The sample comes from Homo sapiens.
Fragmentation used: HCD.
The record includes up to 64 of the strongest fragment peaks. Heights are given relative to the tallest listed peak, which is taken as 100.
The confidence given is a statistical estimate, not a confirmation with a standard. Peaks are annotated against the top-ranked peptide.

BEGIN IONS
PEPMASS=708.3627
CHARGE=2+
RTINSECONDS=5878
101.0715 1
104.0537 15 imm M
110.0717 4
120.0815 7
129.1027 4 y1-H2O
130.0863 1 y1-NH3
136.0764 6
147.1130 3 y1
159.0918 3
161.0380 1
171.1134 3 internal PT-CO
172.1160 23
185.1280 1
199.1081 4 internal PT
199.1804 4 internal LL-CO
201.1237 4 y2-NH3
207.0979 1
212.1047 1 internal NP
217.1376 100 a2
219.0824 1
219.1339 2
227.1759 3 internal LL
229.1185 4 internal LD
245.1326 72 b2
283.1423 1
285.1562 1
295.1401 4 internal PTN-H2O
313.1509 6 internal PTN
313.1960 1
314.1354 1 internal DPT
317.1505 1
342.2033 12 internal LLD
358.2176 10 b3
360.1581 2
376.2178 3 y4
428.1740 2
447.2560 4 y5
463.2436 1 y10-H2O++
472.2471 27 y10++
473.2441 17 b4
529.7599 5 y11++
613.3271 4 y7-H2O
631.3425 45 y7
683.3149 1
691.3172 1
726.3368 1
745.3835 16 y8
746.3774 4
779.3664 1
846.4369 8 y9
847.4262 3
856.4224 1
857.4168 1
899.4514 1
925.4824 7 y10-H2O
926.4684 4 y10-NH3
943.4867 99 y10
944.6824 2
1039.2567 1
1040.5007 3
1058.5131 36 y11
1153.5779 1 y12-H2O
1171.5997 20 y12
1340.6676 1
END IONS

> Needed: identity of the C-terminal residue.
Lysine, written K.

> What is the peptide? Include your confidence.
MLLDPTNPSAGTAK (99%)

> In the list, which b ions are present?
b2, b3 and b4.